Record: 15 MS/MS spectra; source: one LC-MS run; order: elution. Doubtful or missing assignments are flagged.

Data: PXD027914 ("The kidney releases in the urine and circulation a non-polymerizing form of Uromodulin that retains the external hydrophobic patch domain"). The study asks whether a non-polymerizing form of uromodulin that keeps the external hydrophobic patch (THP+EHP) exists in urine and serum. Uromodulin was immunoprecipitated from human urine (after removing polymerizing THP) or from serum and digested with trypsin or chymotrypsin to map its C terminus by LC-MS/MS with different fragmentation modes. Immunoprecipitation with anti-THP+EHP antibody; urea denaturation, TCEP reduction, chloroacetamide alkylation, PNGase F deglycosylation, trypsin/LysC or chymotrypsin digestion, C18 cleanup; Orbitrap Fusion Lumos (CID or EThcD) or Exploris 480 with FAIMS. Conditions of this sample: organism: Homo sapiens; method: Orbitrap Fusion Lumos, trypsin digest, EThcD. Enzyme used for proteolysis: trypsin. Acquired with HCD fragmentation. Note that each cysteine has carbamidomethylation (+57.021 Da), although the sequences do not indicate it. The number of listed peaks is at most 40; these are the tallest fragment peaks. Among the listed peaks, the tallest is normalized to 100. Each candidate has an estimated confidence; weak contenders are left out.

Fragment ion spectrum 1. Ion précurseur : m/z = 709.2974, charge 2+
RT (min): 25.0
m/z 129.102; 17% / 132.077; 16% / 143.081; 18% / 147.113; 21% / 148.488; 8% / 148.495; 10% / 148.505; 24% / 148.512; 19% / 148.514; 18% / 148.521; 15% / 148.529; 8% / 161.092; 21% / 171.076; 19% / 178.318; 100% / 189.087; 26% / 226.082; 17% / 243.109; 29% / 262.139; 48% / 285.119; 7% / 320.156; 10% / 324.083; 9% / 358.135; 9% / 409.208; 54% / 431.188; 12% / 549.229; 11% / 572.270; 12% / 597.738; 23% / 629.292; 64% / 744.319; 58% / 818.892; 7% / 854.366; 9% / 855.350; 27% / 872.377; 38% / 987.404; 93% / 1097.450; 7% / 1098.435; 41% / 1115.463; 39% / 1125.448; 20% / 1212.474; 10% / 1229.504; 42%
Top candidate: STNQDQDGYFDK [99%]
Cleavages seen: 10 of 11
Annotation:
* 987.404 = y8
* 629.292 = y5
* 744.319 = y6
* 409.208 = y3
* 262.139 = y2
* 1229.504 = y10
* 1098.435 = y9-NH3
* 1115.463 = y9
* 872.377 = y7
* 243.109 = internal NQ
* 855.350 = y7-NH3
* 189.087 = b2
* 161.092 = a2
* 147.113 = y1
* 171.076 = b2-H2O
* 129.102 = y1-H2O
* 572.270 = y4
* 431.188 = b4
* 549.229 = y9-H2O(2+)
* 1212.474 = y10-NH3
* 854.366 = y7-H2O
* 358.135 = internal NQD
* 1097.450 = y9-H2O
* 285.119 = b3-H2O

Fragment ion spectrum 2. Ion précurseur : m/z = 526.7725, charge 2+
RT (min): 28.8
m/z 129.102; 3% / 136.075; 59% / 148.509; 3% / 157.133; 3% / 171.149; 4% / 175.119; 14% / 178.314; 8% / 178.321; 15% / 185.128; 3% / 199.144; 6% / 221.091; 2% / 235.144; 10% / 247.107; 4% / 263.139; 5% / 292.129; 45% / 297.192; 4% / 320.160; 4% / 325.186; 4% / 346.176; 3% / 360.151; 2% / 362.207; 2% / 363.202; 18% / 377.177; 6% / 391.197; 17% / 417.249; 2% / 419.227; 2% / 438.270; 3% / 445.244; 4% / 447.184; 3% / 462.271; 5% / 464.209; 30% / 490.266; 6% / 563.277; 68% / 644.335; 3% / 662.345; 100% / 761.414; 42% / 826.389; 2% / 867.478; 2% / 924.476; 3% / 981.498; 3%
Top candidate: AGYVVVSSDR [99%]
Cleavages seen: 8 of 9
Annotation:
* 662.345 = y6
* 563.277 = y5
* 136.075 = imm(Y)
* 292.129 = b3
* 761.414 = y7
* 464.209 = y4
* 363.202 = a4
* 391.197 = b4
* 175.119 = y1
* 235.144 = internal YV-CO
* 377.177 = y3
* 199.144 = internal VV
* 490.266 = b5
* 462.271 = a5
* 263.139 = internal YV
* 171.149 = internal VV-CO
* 320.160 = internal GYV
* 981.498 = y9
* 924.476 = y8
* 447.184 = y4-NH3
* 644.335 = y6-H2O
* 221.091 = internal GY
* 362.207 = internal YVV
* 360.151 = y3-NH3
* 419.227 = internal GYVV

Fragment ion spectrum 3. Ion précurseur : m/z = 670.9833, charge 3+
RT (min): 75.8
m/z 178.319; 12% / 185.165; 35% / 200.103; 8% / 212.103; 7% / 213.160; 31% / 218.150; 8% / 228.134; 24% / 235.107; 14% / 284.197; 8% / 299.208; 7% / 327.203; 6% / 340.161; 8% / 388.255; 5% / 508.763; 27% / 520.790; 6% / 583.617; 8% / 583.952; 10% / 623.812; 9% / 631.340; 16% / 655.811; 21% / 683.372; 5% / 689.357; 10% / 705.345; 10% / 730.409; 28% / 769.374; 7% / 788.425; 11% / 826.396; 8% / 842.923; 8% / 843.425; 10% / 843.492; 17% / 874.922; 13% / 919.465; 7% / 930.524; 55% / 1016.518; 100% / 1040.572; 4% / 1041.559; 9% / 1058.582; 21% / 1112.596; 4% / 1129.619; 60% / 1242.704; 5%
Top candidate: DFPNQVGIAYTPDDM[+15.9949]RR [90%]
Cleavages seen: 5 of 16
Annotation:
* 655.811 = y11(2+)
* 235.107 = a2
* 874.922 = y15(2+)
* 843.425 = y15-CH4SO(2+)+i
* 705.345 = y12(2+)
* 583.952 = y15(3+)+i
* 623.812 = y11-CH4SO(2+)
* 583.617 = y15(3+)
* 826.396 = y14(2+)
* 842.923 = y15-CH4SO(2+)
* 769.374 = y13(2+)

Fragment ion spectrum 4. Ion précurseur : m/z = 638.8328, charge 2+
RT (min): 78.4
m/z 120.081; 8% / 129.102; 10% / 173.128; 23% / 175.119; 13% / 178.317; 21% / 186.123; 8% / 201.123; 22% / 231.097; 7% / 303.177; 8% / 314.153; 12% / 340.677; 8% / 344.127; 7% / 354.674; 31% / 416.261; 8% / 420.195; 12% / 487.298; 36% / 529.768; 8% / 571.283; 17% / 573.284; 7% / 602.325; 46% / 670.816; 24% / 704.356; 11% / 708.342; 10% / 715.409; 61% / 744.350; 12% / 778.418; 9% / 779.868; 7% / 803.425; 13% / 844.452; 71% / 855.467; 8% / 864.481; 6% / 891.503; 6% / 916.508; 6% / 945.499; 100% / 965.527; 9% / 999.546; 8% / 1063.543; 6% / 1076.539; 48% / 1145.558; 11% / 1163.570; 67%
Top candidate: ISMTELDAIQR [95%]
Cleavages seen: 10 of 10
Annotation:
* 945.499 = y8
* 844.452 = y7
* 1163.570 = y10
* 715.409 = y6
* 1076.539 = y9
* 602.325 = y5
* 487.298 = y4
* 173.128 = a2
* 201.123 = b2
* 175.119 = y1
* 314.153 = b3-H2O
* 1145.558 = y10-H2O
* 416.261 = y3
* 529.768 = y9-H2O(2+)
* 303.177 = y2
* 231.097 = internal TE
* 573.284 = y10-H2O(2+)

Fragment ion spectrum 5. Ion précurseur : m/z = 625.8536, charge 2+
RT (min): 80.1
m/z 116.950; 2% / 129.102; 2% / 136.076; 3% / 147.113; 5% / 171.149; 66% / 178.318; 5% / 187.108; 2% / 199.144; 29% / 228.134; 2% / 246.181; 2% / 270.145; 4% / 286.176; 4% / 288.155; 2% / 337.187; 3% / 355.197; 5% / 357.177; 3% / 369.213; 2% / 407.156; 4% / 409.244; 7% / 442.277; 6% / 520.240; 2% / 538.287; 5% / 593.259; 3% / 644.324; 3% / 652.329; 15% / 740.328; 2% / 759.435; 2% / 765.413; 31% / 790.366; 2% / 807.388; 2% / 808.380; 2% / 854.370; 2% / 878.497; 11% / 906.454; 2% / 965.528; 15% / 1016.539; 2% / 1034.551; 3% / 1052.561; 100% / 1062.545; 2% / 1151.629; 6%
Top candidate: VVSSILNEYVK [99%]
Cleavages seen: 10 of 10
Annotation:
* 1052.561 = y9
* 171.149 = a2
* 765.413 = y6
* 199.144 = b2
* 652.329 = y5
* 965.528 = y8
* 878.497 = y7
* 409.244 = y3
* 1151.629 = y10
* 355.197 = b4-H2O
* 147.113 = y1
* 538.287 = y4
* 286.176 = b3
* 270.145 = internal SSI-H2O
* 407.156 = internal NEY
* 1034.551 = y9-H2O
* 136.076 = imm(Y)
* 357.177 = internal LNE
* 520.240 = internal LNEY
* 288.155 = internal SSI
* 129.102 = y1-H2O
* 246.181 = y2
* 187.108 = internal VS
* 228.134 = internal LN

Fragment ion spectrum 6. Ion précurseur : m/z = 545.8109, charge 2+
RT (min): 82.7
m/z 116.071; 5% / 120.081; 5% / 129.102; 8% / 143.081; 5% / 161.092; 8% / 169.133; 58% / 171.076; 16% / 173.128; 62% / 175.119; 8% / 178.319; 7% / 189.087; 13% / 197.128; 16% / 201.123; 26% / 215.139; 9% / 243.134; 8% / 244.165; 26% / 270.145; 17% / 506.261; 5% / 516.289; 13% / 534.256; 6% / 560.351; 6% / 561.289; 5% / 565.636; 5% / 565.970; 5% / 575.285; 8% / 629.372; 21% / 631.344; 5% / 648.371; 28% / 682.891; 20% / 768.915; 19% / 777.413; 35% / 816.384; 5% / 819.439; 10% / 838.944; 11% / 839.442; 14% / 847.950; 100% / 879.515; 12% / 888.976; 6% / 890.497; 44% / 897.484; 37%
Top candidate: SIIEGSFLPK [90%]
Cleavages seen: 4 of 9
Annotation:
* 173.128 = a2
* 890.497 = y8
* 777.413 = y7
* 648.371 = y6
* 244.165 = y2
* 201.123 = b2
* 129.102 = y1-H2O
* 631.344 = y6-NH3
* 120.081 = imm(F)

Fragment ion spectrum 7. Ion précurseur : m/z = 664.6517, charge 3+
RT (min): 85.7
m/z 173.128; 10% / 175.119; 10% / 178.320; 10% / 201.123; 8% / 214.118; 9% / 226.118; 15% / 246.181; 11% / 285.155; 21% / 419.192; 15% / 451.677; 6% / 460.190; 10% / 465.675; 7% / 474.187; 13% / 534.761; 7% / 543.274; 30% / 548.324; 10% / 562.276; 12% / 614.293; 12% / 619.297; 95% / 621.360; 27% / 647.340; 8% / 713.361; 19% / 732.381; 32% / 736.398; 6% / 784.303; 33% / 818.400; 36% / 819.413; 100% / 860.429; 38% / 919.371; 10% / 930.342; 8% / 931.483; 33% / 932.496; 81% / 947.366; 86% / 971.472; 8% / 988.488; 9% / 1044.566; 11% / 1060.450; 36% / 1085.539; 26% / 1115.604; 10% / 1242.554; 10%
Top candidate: TMHNEGNYIISLGNLCR [99%]
Cleavages seen: 8 of 16
Annotation:
* 819.413 = y7
* 619.297 = y5
* 947.366 = b8
* 932.496 = y8
* 1060.450 = b9
* 784.303 = b7
* 732.381 = y6
* 285.155 = internal LGN
* 474.187 = b8(2+)
* 562.276 = y4
* 175.119 = y1
* 919.371 = a8
* 1242.554 = b11-H2O
* 173.128 = internal IS-CO
* 930.342 = b8-NH3
* 201.123 = internal IS
* 465.675 = b8-NH3(2+)

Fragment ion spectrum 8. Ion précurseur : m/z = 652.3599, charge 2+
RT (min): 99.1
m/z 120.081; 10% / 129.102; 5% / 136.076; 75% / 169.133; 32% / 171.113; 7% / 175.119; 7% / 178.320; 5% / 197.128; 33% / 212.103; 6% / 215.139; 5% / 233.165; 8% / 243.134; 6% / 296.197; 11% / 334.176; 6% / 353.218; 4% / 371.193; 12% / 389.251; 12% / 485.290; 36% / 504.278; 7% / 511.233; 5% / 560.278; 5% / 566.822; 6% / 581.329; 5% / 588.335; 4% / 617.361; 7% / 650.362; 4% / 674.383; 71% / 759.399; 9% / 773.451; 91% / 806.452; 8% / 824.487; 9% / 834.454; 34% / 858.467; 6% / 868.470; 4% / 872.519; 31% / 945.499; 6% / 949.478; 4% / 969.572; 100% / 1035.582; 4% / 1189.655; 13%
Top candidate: LEQVPLLFCGK [90%]
Cleavages seen: 4 of 10
Annotation:
* 834.454 = y7
* 371.193 = b3
* 120.081 = imm(F)
* 243.134 = b2
* 511.233 = y4
* 129.102 = y1-H2O
* 215.139 = a2
Apparently also in the isolation window: IGYPVVGIDTLR (2+, m/z 651.87): b2 171.113, y1 175.119, b3 334.176, y3 389.251, y4 504.278, y5 617.361, y6 674.383, y7 773.451, y8 872.519, y9 969.572, y11 1189.655

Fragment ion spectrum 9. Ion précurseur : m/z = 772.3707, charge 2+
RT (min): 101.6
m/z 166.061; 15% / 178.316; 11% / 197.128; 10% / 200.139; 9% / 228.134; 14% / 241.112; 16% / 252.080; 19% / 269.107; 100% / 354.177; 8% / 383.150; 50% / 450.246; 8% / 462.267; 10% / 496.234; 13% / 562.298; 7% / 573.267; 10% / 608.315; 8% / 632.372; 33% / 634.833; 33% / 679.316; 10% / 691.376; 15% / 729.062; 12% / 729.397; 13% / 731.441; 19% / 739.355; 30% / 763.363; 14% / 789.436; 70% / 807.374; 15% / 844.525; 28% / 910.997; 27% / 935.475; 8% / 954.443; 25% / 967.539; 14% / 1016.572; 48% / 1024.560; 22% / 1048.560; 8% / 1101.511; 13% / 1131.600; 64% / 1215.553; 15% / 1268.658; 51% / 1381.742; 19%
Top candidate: QSLNFFQNDFAGR [70%]; or QSINFFQNDFAGR [20%]
Leucine and isoleucine cannot be told apart here.
Annotation for the first candidate:
* 954.443 = y8
* 807.374 = y7
* 1215.553 = y10
* 763.363 = precursor-H2O(2+)
* 1101.511 = y9
* 679.316 = y6
* 573.267 = b5-NH3
* 450.246 = y4
Apparently also in the isolation window: MHNISGVPVLHDGDLVGIVTSR (3+, m/z 772.74): b2 269.107, b3 383.150, y4 462.267, b4 496.234, y6 632.372, y7 731.441, b7 739.355, y8 844.525, b9 935.475, y10 1016.572, b10 1048.560, y11 1131.600, y12 1268.658, y13 1381.742

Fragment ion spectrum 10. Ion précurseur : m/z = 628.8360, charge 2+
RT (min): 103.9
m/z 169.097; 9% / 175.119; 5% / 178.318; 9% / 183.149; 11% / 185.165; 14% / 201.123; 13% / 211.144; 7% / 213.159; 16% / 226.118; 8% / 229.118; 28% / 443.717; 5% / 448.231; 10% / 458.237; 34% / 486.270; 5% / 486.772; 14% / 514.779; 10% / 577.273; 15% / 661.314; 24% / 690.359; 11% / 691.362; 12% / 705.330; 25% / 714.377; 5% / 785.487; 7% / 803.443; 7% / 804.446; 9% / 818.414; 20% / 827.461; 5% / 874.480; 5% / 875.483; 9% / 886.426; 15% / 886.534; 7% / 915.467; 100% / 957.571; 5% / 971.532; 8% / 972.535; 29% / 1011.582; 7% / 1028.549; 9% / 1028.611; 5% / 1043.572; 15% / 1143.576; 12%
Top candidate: IDLPLQEWSR [99%]
Cleavages seen: 8 of 9
Annotation:
* 915.467 = y7
* 458.237 = y7(2+)
* 229.118 = b2
* 705.330 = y5
* 818.414 = y6
* 577.273 = y4
* 201.123 = a2
* 1143.576 = y9
* 183.149 = internal LP-CO
* 514.779 = y8(2+)
* 448.231 = y3
* 1028.549 = y8
* 211.144 = internal LP
* 175.119 = y1
Apparently also in the isolation window: LVAPAILELCR (2+, m/z 627.87): b2 213.159, y5 690.359, y6 803.443, y7 874.480, y8 971.532

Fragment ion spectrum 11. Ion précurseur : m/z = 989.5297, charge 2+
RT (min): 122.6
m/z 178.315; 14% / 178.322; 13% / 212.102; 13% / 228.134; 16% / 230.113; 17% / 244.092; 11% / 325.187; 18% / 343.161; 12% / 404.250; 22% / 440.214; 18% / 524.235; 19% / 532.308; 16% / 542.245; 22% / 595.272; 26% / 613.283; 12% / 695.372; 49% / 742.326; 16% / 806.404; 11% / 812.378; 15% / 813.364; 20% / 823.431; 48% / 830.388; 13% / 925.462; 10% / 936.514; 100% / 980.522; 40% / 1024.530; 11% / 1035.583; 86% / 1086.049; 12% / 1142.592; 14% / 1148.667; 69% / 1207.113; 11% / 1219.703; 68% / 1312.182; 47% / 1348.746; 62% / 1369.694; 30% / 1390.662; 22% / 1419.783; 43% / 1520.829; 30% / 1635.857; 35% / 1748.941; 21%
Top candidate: QTLDTAEALVLQYQGTVK [99%]
Cleavages seen: 13 of 17
Annotation:
* 936.514 = y8
* 1035.583 = y9
* 1148.667 = y10
* 1219.703 = y11
* 1348.746 = y12
* 695.372 = y6
* 823.431 = y7
* 1419.783 = y13
* 980.522 = precursor-H2O(2+)
* 1635.857 = y15
* 1520.829 = y14
* 542.245 = b5-NH3
* 404.250 = y4
* 1748.941 = y16
* 813.364 = b8-NH3
* 440.214 = b4-H2O
* 325.187 = b3-H2O
* 230.113 = b2
* 532.308 = y5
* 742.326 = b7-NH3
* 812.378 = b8-H2O
* 830.388 = b8
* 212.102 = b2-H2O
* 613.283 = b6-NH3
* 806.404 = y7-NH3
* 1024.530 = b10-H2O
* 925.462 = b9-H2O

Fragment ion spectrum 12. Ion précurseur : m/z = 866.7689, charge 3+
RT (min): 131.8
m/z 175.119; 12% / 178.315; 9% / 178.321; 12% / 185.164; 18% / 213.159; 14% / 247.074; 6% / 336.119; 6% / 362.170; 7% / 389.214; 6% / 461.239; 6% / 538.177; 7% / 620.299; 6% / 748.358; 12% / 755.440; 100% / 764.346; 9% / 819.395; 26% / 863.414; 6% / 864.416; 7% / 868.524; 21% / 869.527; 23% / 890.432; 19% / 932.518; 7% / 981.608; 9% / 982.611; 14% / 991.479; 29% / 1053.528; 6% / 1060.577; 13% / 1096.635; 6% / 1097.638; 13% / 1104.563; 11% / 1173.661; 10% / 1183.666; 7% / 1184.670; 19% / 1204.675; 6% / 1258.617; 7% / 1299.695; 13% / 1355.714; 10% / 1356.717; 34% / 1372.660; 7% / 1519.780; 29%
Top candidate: FFSGALTGQQTVDAALTAAQNTTER [90%]
Cleavages seen: 7 of 24
Annotation:
* 991.479 = y9
* 819.395 = y7
* 890.432 = y8
* 748.358 = y6
* 175.119 = y1
* 1104.563 = y10
* 620.299 = y5
Apparently also in the isolation window: LVYGDSDLLPGLVVDR (2+, m/z 865.97): b2 213.159, y3 389.214, y7 755.440, b8 863.414, y8 868.524, y9 981.608, y10 1096.635, y11 1183.666, y13 1355.714

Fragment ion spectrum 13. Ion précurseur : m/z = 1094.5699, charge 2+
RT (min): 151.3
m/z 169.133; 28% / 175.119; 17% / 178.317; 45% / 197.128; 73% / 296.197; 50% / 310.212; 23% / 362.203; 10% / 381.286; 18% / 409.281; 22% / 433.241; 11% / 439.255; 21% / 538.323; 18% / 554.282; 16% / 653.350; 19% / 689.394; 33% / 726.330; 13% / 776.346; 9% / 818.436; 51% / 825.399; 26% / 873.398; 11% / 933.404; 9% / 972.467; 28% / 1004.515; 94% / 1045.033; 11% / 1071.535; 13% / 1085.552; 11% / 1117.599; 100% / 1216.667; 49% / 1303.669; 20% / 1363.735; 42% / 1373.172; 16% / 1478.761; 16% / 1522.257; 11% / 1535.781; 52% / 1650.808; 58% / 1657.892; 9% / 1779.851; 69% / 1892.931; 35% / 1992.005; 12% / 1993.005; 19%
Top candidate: VPVIEDGDFVLWESNTIVR [99%]
Cleavages seen: 14 of 18
Annotation:
* 1117.599 = y9
* 1004.515 = y8
* 197.128 = b2
* 1779.851 = y15
* 1650.808 = y14
* 1535.781 = y13
* 818.436 = y7
* 296.197 = b3
* 1216.667 = y10
* 1363.735 = y11
* 1892.931 = y16
* 689.394 = y6
* 169.133 = a2
* 972.467 = b9
* 825.399 = b8
* 310.212 = internal PVI
* 409.281 = b4
* 439.255 = internal PVIE
* 1993.005 = y17+i
* 653.350 = b6
* 381.286 = a4
* 538.323 = b5
* 175.119 = y1
* 554.282 = internal PVIED
* 1478.761 = y12
* 1071.535 = b10
* 1992.005 = y17
* 1045.033 = y18(2+)
* 1085.552 = precursor-H2O(2+)

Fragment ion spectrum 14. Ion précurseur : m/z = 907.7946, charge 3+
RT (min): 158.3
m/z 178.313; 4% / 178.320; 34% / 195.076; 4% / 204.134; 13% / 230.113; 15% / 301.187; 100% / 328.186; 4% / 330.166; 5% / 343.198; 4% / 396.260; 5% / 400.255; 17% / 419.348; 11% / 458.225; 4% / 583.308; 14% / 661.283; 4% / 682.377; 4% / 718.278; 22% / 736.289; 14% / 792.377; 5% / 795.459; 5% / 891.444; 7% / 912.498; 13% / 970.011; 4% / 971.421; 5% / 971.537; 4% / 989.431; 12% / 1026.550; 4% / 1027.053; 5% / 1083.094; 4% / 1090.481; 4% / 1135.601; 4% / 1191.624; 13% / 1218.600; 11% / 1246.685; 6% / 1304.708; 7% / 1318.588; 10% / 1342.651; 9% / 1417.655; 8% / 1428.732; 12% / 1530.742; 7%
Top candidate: GGFSDGSGAPGVTLDVIGYDETILVPGK [90%]
Cleavages seen: 10 of 27
Annotation:
* 301.187 = y3
* 718.278 = b9-H2O
* 400.255 = y4
* 736.289 = b9
* 583.308 = internal PGVTLD
* 204.134 = y2
* 1191.624 = y11
* 989.431 = b12
* 1318.588 = b15
* 1417.655 = b16
* 1304.708 = y12
* 1530.742 = b17
* 330.166 = internal TLD
* 971.421 = b12-H2O
* 971.537 = y9
* 328.186 = internal LDV
* 1090.481 = b13

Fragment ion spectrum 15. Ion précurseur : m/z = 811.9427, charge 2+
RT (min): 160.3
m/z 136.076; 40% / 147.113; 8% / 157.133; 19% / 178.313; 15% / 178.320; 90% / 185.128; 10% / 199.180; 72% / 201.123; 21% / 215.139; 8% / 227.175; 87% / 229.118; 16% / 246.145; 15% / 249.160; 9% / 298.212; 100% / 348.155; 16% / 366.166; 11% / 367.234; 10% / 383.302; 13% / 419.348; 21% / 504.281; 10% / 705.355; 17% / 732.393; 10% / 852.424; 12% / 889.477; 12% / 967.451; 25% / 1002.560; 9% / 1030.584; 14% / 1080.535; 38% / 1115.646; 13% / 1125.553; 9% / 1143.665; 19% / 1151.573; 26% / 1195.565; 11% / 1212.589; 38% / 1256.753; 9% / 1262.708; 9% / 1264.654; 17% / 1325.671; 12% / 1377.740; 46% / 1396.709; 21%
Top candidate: ILAISNFDKLFDIN [99%]
Cleavages seen: 8 of 13
Annotation:
* 298.212 = b3
* 227.175 = b2
* 199.180 = a2
* 1377.740 = b12
* 1212.589 = y10
* 201.123 = internal IS
* 1396.709 = y12
* 157.133 = internal LA-CO
* 229.118 = y2-NH3
* 246.145 = y2
* 1115.646 = b10
* 1325.671 = y11
* 1195.565 = y10-NH3
* 732.393 = y6-NH3
* 185.128 = internal LA
* 504.281 = internal FDKL
* 1002.560 = b9
* 1262.708 = b11
* 1125.553 = y9